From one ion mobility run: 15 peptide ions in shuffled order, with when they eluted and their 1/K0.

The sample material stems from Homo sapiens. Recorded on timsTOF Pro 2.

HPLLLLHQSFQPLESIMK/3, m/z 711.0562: 64.6 min, 1/K0 0.913
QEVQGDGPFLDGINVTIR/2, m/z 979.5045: 62.1 min, 1/K0 1.166
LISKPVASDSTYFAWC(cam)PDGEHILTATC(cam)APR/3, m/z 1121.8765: 57.5 min, 1/K0 1.122
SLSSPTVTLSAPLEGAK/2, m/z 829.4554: 46.3 min, 1/K0 1.081
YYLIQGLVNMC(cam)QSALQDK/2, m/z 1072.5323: 76.3 min, 1/K0 1.244
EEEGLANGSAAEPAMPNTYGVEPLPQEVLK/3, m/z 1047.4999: 67.3 min, 1/K0 1.076
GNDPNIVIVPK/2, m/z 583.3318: 29.0 min, 1/K0 0.913
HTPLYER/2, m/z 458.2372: 1.2 min, 1/K0 0.830
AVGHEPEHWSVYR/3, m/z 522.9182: 11.3 min, 1/K0 0.822
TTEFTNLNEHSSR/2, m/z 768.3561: 8.9 min, 1/K0 1.048
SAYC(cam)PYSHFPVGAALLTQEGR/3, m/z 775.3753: 53.7 min, 1/K0 0.936
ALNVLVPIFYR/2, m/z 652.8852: 75.1 min, 1/K0 0.955
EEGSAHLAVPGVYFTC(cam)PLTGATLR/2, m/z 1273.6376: 66.3 min, 1/K0 1.327
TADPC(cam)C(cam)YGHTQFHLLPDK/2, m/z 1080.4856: 31.2 min, 1/K0 1.225
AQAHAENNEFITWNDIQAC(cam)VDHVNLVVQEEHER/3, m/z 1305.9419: 68.6 min, 1/K0 1.152